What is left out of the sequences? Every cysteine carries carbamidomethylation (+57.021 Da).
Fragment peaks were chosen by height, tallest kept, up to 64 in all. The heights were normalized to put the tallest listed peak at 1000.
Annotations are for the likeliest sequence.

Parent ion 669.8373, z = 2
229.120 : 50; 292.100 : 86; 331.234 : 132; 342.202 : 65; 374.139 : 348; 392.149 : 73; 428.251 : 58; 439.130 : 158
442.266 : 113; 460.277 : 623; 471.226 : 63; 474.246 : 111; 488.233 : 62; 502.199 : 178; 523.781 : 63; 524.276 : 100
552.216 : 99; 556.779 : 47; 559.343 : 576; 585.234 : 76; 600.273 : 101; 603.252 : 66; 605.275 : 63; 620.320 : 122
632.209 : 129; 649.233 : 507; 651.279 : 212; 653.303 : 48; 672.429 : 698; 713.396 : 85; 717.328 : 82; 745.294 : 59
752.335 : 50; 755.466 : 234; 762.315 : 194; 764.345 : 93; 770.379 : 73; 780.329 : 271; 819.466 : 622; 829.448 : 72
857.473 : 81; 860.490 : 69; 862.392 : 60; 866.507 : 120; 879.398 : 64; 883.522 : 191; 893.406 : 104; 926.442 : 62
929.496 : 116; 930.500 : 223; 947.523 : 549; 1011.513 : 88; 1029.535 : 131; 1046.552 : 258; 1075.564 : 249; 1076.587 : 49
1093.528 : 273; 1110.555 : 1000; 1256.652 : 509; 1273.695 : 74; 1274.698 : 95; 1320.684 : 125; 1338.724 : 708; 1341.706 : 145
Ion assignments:
| m/z | ion |
|---|---|
| 331.234 | y3+ +LAK |
| 460.277 | y4+ +E |
| 559.343 | y5+ +V |
| 672.429 | y6+ +L |
| 819.466 | y7+ +M[+15.9949] |
| 947.523 | y8+ +Q |
| 1110.555 | y9+ +M[+31.9898] |
| 229.120 | b2+ +EV |
| 392.149 | b3+ +M[+31.9898] |
| 780.329 | b6+ +QM[+15.9949]L |
| 879.398 | b7+ +V |
| 442.266 | y4-H2O+ |
| 755.466 | y7-CH4SO+ |
| 883.522 | y8-CH4SO+ |
| 930.500 | y8-NH3+ |
| 1046.552 | y9-CH4SO+ |
| 1093.528 | y9-NH3+ |
| 374.139 | b3-H2O+ |
| 502.199 | b4-H2O+ |
| 649.233 | b5-H2O+ |
| 762.315 | b6-H2O+ |
| 752.335 | a6+ |
| 342.202 | int(LVE) |
| 439.130 | int(M[+31.9898]QM[+15.9949]) |
| 552.216 | int(M[+31.9898]QM[+15.9949]L) |
Best hit: EVM[+31.9898]QM[+15.9949]LVELAK (90%)
Mods: dioxidation on M3 and oxidation on M5
Formula: C56H99N13O20S2
Intensity explained: 62%
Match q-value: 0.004
Precursor neutral mass: 1337.660 Da
Stretches of unproven order: E1-V2, L9-K11

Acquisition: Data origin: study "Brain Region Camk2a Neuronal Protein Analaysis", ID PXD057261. Organism of origin: Mus musculus. Recorded for this sample: extract: BONCAT-labelled protein enrichment (DBCO beads). The digesting enzyme was trypsin. Acquisition was done on timsTOF Pro.